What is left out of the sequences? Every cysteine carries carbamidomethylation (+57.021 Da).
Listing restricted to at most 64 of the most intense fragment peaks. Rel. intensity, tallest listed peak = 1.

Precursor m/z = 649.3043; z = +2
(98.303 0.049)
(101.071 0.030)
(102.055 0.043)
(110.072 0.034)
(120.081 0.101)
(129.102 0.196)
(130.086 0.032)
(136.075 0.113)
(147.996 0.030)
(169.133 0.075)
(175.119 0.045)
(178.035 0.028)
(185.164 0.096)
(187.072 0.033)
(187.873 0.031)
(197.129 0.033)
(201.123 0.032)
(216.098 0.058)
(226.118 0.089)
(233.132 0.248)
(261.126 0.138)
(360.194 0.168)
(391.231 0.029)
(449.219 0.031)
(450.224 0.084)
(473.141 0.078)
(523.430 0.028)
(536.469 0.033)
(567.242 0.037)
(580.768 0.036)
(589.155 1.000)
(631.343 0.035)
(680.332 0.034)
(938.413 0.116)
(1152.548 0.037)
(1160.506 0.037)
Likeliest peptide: M[Oxidation]LVEELADM[Oxidation]SK - high, 90%
Modifications: oxidation on M1 and oxidation on M9
Molecular formula: C53H92N12O21S2
Error: -0.1 ppm
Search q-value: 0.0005
Residues the ladder does not order: M1-L2, A7-K11
Ions assigned: 567.24 (y5), 680.33 (y6), 938.41 (y8), 261.13 (b2), 360.19 (b3), 129.10 (y1-H2O), 130.09 (y1-NH3), 197.13 (b2-CH4SO), 233.13 (a2), 102.06 (E immonium)

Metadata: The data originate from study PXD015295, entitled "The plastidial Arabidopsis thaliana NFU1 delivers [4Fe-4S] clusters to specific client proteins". The sample material stems from Arabidopsis thaliana. Conditions of this sample: material: seedlings; time: 14 days; extract: anti-GFP co-immunoprecipitate. The protease used was trypsin. Instrument = Q Exactive. Peaks come from MaxQuant's processed lists, in which most multiply charged fragments are given as 1+.